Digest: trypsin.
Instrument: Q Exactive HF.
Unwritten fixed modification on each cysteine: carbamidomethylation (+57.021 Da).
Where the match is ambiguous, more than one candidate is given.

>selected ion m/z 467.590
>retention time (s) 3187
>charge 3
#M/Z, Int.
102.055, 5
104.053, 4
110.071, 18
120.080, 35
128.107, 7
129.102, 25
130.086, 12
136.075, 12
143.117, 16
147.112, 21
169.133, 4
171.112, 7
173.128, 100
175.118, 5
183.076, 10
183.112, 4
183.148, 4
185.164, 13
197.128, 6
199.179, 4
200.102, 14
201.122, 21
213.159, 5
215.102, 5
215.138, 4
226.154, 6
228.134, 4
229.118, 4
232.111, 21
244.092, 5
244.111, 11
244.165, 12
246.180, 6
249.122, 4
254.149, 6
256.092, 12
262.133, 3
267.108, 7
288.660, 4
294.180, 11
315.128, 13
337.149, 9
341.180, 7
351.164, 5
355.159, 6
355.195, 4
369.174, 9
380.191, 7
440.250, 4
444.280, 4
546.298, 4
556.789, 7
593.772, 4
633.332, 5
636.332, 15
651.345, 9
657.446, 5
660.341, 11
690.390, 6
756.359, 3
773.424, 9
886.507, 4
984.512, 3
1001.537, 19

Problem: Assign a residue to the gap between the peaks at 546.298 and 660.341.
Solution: Subtraction gives 114.043, which matches the residue mass of asparagine (N) (114.043).

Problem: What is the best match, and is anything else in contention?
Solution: SIAQDLLNHYVK
ID confidence: 99%

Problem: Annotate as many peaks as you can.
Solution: y1 at 147.112, y2 at 246.180, y4 at 546.298, y5 at 660.341, y6 at 773.424, y7 at 886.507, y8 at 1001.537, b2 at 201.122, y1-H2O at 129.102, y1-NH3 at 130.086, y8-NH3 at 984.512, y9-NH3^2 at 556.789, b2-H2O at 183.112, b3-H2O at 254.149, a2 at 173.128, a3 at 244.165, int(AQ) at 200.102, int(LN) at 228.134, int(DL) at 229.118, int(QD) at 244.092, int(AQD) at 315.128, Imm-H at 110.071, Imm-Y at 136.075

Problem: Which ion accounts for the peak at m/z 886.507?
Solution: The peak at m/z 886.507 comes from y7, that is, the last 7 residues (LLNHYVK), charge 1+.

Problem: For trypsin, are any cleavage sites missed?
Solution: None were missed.